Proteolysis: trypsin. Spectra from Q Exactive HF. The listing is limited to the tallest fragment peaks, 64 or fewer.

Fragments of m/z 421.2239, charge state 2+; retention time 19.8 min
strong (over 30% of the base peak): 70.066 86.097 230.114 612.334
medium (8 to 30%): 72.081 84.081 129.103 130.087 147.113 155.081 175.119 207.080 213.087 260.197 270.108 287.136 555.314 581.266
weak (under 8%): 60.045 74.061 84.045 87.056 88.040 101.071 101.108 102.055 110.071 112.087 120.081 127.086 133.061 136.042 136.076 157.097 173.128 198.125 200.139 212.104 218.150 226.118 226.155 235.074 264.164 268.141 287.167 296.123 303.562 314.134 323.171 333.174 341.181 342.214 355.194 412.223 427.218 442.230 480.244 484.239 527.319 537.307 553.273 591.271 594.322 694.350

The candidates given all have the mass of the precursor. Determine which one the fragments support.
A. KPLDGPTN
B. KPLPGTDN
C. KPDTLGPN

Pick C, KPDTLGPN. Matched b and y ions by option: 3 for A, 3 for B and 9 for C.

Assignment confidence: 99%
Ions assigned: [(70.066, "immonium P"), (86.097, "immonium L/I"), (230.114, "y2"), (612.334, "b6"), (84.081, "immonium K-17"), (213.087, "y2-17"), (287.136, "y3"), (155.081, "internal GP"), (270.108, "y3-17"), (555.314, "b5"), (127.086, "internal GP-28"), (314.134, "internal PDT"), (442.230, "b4"), (133.061, "y1"), (594.322, "b6-18"), (212.104, "y2-18"), (427.218, "internal PDTL"), (226.155, "b2"), (412.223, "precursor-18(2+)"), (87.056, "immonium N"), (74.061, "immonium T"), (537.307, "b5-18"), (296.123, "internal PDT-18"), (101.108, "a1"), (323.171, "b3-18"), (88.040, "immonium D"), (484.239, "y5-17"), (341.181, "b3"), (527.319, "a5"), (355.194, "b7(2+)")]